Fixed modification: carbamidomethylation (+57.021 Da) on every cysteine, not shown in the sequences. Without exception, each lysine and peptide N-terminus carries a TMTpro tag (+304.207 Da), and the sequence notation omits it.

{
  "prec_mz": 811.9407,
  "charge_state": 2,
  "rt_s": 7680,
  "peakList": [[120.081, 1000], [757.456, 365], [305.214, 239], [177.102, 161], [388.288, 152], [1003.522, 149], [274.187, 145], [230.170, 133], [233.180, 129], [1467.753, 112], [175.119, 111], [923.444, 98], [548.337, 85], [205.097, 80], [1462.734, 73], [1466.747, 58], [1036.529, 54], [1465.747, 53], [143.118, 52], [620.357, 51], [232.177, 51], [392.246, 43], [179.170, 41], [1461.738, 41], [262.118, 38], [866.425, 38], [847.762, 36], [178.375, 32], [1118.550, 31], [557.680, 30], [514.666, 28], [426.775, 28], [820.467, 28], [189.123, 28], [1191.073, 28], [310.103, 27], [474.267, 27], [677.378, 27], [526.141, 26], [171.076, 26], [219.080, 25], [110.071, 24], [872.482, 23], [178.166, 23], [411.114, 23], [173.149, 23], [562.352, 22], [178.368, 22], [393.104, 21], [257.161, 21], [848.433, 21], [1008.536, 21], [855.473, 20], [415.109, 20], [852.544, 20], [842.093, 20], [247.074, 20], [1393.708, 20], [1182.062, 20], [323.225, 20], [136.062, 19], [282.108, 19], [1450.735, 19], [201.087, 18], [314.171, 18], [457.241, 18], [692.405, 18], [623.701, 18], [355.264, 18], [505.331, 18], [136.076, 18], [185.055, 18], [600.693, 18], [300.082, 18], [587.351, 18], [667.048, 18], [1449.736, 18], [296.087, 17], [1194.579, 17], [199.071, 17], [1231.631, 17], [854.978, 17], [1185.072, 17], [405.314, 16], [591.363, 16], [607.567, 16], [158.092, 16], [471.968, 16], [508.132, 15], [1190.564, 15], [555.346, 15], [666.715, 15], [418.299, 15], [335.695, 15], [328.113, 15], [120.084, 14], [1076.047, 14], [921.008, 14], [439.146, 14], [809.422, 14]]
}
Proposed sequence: SLDMDGIIAEVR
Assignment confidence: 0.99
PTMs: only the fixed ones
Chemical formula: C63[13C]7H120N16[15N]2O23S
Theoretical neutral mass: 1621.8670 Da
Precursor error: -0.1 ppm
Explained intensity: 30%
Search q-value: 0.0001
Neutral mass: 1621.867 Da
Fragment annotation: 175.119 y1, 274.187 y2, 474.267 y4, 587.351 y5, 757.456 y7, 872.482 y8, 1003.522 y9, 1118.550 y10, 1231.631 y11, 392.246 b1, 505.331 b2, 620.357 b3, 866.425 b5, 923.444 b6, 1036.529 b7, 158.092 y1-NH3, 257.161 y2-NH3, 457.241 y4-NH3, 1008.536 a7, 314.171 IAE internal, 305.214 cleaved tag

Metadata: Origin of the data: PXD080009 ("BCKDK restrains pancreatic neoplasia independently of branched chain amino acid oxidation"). Sample from Mus musculus. Mouse pancreas tissue from a KRAS G12D PanIN model was analysed to study the role of BCKDK and BCKDH complex loss in pancreatic neoplasia. Phosphopeptides were enriched and quantified with TMT 16-plex labelling. Recorded for this sample: material: pancreas tissue; extract: phosphopeptide enrichment (Fe-NTA). Enzymatic digestion was performed using trypsin. Tandem mass spectra were obtained on Orbitrap Fusion Lumos by means of HCD fragmentation.